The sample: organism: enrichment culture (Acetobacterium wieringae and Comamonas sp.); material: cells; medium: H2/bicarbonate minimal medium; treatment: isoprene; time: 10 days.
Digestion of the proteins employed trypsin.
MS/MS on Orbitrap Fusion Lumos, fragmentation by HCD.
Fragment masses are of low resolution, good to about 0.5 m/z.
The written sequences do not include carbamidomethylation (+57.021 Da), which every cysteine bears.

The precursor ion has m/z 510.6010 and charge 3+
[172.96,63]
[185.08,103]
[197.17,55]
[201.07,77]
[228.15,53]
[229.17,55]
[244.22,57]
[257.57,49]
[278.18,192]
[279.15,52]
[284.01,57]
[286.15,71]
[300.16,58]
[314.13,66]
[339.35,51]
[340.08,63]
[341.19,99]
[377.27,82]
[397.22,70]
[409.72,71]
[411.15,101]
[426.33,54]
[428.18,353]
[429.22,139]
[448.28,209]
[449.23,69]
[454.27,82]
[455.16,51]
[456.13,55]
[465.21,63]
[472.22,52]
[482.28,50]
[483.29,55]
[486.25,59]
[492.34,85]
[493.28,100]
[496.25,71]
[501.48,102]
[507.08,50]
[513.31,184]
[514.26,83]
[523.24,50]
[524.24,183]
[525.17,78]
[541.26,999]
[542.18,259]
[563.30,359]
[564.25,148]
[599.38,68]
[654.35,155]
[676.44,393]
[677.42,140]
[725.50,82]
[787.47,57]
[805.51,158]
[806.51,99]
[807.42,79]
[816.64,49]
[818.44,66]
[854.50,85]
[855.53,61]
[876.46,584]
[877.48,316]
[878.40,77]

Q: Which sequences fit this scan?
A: SPENIIAEIDAVMK
ID confidence: 0.99

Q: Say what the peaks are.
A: {"278.18": "y2", "377.27": "y3", "448.28": "y4", "563.30": "y5", "676.44": "y6", "805.51": "y7", "876.46": "y8", "185.08": "b2", "314.13": "b3", "428.18": "b4", "541.26": "b5", "654.35": "b6", "725.50": "b7", "854.50": "b8", "411.15": "b4-NH3", "523.24": "b5-H2O", "524.24": "b5-NH3", "286.15": "a3", "513.31": "a5", "429.22": "b4 isotope", "449.23": "y4 isotope", "525.17": "b5-NH3 isotope", "542.18": "b5 isotope", "564.25": "y5 isotope", "677.42": "y6 isotope", "806.51": "y7 isotope", "877.48": "y8 isotope"}